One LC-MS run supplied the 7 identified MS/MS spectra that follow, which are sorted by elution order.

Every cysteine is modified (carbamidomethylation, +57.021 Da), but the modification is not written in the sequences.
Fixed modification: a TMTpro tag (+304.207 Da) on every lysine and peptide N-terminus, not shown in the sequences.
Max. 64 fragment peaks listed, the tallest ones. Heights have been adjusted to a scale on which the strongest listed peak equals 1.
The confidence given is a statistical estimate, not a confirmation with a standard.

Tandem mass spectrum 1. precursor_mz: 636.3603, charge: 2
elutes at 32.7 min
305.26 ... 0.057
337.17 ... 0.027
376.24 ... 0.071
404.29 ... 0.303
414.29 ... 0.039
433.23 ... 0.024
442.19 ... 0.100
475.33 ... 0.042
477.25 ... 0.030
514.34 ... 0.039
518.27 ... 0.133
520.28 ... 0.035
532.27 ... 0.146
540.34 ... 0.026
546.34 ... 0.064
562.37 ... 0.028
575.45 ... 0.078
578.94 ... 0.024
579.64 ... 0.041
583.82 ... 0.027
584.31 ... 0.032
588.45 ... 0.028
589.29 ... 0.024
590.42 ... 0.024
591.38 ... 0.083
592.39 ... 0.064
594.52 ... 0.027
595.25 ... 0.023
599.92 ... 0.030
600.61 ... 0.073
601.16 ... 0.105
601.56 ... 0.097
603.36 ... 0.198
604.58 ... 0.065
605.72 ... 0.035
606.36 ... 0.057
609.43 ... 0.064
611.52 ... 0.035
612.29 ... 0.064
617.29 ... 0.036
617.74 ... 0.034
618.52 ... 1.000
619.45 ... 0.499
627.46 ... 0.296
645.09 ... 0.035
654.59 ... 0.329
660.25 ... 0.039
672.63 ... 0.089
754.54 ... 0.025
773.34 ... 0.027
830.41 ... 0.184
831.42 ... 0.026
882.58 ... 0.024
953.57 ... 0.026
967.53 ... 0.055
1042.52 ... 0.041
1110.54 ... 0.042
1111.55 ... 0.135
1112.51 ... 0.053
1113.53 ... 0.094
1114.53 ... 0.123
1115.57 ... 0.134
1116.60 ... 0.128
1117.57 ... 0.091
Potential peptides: {"HGLAAQASGR": "90%"}
Monoisotopic mass: 1270.7067 Da
Peak annotations: a1 at 414.29; b1 at 442.19; y5 at 518.27; a3 at 584.31; b3 at 612.29; parent-H2O^2 at 627.46; y7 at 660.25; b5 at 754.54; y8 at 773.34; y9 at 830.41; y9 iso1 at 831.42; b6 at 882.58; b7 at 953.57

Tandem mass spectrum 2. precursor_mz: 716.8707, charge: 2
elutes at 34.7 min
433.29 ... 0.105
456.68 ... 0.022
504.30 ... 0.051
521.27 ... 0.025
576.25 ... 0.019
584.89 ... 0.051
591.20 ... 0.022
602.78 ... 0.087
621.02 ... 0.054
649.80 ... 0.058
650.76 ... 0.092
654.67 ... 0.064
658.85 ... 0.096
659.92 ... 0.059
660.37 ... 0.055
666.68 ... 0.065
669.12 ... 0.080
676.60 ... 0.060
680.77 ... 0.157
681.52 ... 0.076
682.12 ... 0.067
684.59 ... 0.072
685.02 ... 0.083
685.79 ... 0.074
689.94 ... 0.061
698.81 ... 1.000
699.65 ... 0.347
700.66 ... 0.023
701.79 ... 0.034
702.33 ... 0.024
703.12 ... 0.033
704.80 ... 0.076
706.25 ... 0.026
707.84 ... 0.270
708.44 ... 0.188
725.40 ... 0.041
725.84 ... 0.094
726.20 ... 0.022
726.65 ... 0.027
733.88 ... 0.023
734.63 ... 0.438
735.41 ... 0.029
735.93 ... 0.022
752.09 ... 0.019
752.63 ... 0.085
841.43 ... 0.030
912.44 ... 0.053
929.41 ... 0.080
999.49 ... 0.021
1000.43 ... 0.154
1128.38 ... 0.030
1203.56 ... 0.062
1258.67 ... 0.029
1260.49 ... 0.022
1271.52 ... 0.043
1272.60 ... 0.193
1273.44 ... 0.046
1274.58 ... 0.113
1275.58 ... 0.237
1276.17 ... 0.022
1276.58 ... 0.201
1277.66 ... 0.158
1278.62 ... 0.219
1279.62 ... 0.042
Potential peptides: {"QASSYASTSAR": "90%"}
Monoisotopic mass: 1431.7279 Da
Peak annotations: b1 at 433.29; y5 at 521.27; b3 at 591.20; b4-H2O at 660.37; parent-H2O^2 at 707.84; b5 at 841.43; y9 at 929.41; b7 at 999.49; y10 at 1000.43; b10 at 1258.67

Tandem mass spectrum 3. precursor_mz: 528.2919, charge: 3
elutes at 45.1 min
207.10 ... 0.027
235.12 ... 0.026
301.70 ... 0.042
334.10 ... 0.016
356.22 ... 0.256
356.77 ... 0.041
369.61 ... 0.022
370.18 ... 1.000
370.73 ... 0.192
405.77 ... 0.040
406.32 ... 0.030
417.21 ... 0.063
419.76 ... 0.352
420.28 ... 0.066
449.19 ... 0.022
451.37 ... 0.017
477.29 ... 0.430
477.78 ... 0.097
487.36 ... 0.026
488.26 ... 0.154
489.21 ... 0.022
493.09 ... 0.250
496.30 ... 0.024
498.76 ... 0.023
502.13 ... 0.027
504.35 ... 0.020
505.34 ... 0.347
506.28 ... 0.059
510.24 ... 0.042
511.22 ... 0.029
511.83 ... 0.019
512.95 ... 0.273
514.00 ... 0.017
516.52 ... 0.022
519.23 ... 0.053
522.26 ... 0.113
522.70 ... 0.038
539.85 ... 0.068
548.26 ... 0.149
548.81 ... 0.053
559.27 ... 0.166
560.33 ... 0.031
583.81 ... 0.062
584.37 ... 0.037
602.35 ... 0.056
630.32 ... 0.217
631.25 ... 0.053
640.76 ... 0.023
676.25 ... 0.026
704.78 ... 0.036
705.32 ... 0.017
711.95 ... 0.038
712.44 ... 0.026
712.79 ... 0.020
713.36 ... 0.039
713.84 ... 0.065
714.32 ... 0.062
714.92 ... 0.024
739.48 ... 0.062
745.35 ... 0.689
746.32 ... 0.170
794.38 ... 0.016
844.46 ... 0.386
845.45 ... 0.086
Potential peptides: {"TVPHVDAAANAGR": "99%"}
Monoisotopic mass: 1581.8548 Da
Peak annotations: b4^2 at 370.18; b1 at 406.32; y4 at 417.21; b5^2 at 419.76; a2 or b6^2 at 477.29; b2-H2O at 487.36; y5 at 488.26; y5 iso1 at 489.21; b2 at 505.34; b2 iso1 at 506.28; b7^2 at 512.95; parent-H2O^3 at 522.26; b8^2 at 548.26; y6 at 559.27; y6 iso1 at 560.33; b9^2 at 583.81; b3 at 602.35; y7 at 630.32; y7 iso1 at 631.25; b4 at 739.48; y8 at 745.35; y8 iso1 at 746.32; y9 at 844.46; y9 iso1 at 845.45

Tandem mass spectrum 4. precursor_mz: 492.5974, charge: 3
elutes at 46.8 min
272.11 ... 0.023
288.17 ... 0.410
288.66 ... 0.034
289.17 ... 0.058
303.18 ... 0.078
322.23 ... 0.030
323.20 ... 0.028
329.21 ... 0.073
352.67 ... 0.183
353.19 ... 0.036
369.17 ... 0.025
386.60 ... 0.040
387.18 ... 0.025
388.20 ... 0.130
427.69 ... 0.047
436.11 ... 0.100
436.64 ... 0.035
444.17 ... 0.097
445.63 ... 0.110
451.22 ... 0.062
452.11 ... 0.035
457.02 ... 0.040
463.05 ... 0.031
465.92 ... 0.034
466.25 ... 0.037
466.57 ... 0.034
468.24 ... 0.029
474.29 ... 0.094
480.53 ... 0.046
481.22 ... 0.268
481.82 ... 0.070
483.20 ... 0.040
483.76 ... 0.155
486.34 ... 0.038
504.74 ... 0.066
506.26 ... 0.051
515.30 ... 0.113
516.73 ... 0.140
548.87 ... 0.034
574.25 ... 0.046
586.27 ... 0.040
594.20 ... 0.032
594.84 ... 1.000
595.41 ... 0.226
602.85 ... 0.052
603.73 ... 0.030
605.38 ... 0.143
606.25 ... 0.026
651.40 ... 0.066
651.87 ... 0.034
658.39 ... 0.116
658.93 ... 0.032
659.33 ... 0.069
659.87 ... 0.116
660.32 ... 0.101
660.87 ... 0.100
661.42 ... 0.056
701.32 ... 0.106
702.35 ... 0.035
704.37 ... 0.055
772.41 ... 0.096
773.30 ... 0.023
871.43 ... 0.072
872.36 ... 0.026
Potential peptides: {"NSVVADAADGPR": "90%"}
Monoisotopic mass: 1474.7701 Da
Peak annotations: y2 at 272.11; y3 at 329.21; y9^2 at 436.11; y4 at 444.17; b6^2 at 445.63; b7^2 at 481.22; b2 at 506.26; y5 at 515.30; b8^2 at 516.73; y6 at 586.27; b3 at 605.38; b3 iso1 at 606.25; y7 at 701.32; y7 iso1 at 702.35; b4 at 704.37; y8 at 772.41; y8 iso1 at 773.30; y9 at 871.43; y9 iso1 at 872.36

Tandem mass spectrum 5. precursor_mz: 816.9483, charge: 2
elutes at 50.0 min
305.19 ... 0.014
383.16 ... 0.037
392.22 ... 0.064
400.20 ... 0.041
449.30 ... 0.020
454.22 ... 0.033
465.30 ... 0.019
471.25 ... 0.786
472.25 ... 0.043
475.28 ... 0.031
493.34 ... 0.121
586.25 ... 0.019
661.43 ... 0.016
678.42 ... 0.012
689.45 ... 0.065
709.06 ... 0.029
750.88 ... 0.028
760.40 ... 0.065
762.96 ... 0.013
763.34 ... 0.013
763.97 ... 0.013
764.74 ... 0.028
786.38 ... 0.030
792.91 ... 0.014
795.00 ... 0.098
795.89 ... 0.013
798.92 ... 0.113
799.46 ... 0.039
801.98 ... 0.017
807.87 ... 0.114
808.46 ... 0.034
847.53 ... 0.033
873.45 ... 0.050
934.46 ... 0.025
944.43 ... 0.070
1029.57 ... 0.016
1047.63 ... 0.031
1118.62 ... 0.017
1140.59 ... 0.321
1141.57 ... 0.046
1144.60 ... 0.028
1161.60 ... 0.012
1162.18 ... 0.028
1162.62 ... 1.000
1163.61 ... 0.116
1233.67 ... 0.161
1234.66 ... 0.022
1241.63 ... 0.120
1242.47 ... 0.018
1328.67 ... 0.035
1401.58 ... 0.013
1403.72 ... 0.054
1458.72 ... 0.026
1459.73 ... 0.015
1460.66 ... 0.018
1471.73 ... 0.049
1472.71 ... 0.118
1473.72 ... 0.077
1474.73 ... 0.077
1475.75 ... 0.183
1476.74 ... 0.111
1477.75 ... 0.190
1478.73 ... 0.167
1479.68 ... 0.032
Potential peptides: {"STPVASSIDAPQR": "99%"}
Monoisotopic mass: 1631.8803 Da
Peak annotations: y3-NH3 at 383.16; b1 at 392.22; y3 at 400.20; y4-NH3 at 454.22; a2 at 465.30; y4 at 471.25; y4 iso1 at 472.25; b2-H2O at 475.28; b2 at 493.34; y5 at 586.25; b4 at 689.45; b5 at 760.40; y7 at 786.38; parent-H2O^2 at 807.87; b6 at 847.53; y8 at 873.45; b7 at 934.46; y9 at 944.43; b8-H2O at 1029.57; b8 at 1047.63; y11 at 1140.59; y11 iso1 at 1141.57; b9-H2O at 1144.60; b9 at 1162.62; b9 iso1 at 1163.61; b10 at 1233.67; b10 iso1 at 1234.66; y12 at 1241.63; y12 iso1 at 1242.47; b12 at 1458.72; b12 iso1 at 1459.73

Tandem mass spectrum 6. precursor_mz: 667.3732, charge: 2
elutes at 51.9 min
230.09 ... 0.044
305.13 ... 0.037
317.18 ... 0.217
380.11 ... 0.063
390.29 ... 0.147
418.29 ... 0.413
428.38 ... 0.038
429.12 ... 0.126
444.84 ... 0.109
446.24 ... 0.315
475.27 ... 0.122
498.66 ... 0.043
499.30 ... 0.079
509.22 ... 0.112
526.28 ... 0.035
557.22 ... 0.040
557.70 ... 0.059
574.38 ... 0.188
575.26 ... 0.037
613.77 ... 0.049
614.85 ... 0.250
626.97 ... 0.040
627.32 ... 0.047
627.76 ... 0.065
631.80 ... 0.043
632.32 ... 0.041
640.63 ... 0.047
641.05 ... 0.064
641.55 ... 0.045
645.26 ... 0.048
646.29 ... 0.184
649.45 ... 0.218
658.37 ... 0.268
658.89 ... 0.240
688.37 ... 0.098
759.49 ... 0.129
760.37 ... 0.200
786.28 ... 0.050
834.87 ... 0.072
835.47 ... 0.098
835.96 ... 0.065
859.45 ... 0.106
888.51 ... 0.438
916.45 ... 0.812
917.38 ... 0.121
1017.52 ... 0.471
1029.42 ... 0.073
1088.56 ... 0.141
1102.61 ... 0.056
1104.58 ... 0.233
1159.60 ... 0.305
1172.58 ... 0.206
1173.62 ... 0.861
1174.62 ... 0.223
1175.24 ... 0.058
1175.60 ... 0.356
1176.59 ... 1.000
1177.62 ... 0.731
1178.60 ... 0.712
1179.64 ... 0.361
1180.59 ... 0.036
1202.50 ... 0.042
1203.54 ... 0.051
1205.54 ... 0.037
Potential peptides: {"LGVNAEEAAR": "99%"}
Monoisotopic mass: 1332.7322 Da
Peak annotations: y3 at 317.18; a1 at 390.29; b1 at 418.29; y4-NH3 at 429.12; y4 at 446.24; b2 at 475.27; y5-H2O at 557.22; b3 at 574.38; y6 at 646.29; parent-H2O^2 at 658.37; b4 at 688.37; b5 at 759.49; y7 at 760.37; y8 at 859.45; b6 at 888.51; y9 at 916.45; y9 iso1 at 917.38; b7 at 1017.52; b8 at 1088.56; b9 at 1159.60

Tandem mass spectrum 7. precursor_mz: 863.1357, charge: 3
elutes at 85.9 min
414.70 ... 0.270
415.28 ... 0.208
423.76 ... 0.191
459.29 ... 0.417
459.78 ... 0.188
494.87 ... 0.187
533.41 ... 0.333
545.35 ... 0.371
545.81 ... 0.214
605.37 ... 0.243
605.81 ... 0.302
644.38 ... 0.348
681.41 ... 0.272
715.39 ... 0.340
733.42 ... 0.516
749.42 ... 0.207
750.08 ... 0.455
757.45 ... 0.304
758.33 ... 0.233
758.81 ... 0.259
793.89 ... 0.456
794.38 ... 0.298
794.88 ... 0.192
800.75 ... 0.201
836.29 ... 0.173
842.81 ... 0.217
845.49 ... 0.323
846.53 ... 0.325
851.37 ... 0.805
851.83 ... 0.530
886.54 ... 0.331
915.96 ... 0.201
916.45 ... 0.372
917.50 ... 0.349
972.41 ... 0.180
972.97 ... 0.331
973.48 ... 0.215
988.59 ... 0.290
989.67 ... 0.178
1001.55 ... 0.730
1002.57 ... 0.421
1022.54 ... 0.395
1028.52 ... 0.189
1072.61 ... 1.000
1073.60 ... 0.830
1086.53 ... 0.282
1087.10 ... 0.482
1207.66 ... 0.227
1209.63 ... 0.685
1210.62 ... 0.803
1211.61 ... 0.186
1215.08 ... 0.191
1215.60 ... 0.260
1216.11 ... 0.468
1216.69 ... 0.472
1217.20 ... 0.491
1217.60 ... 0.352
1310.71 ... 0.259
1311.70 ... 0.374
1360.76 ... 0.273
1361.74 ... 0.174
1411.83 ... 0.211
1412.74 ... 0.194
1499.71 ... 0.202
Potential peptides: {"IDVTIAATSTTHADEIVEQLR": "99%"}
Monoisotopic mass: 2586.3826 Da
Peak annotations: b5^2 at 423.76; b2 at 533.41; y4 at 545.35; y10^2 at 605.81; y5 at 644.38; b4 at 733.42; b12-H2O^2 at 749.42; y13^2 at 750.08; y6 at 757.45; b12^2 at 758.81; b13^2 at 793.89; y14^2 at 800.75; y15^2 at 836.29; b5 at 846.53; b14^2 at 851.37; y7 at 886.54; b15^2 at 916.45; b16^2 at 972.97; b7 at 988.59; b7 iso1 at 989.67; y8 at 1001.55; y8 iso1 at 1002.57; b17^2 at 1022.54; y19^2 at 1028.52; y9 at 1072.61; y9 iso1 at 1073.60; b18^2 at 1086.53; y10 at 1209.63; y11 at 1310.71; b11-H2O at 1360.76; b11-H2O iso1 at 1361.74; y12 at 1411.83; y12 iso1 at 1412.74

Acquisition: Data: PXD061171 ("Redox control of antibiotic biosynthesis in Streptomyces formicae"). The sample was sourced from Streptomyces formicae. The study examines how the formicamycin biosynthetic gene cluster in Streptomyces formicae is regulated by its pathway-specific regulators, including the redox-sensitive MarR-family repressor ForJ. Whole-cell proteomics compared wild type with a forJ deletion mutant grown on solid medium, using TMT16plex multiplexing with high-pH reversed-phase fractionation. Sample conditions: material: whole-cell biomass; medium: SFM agar; time: 5 days growth. Protease used: trypsin. Acquisition: CID on Orbitrap Eclipse. Fragments were measured at unit resolution, so match them within 0.5 m/z.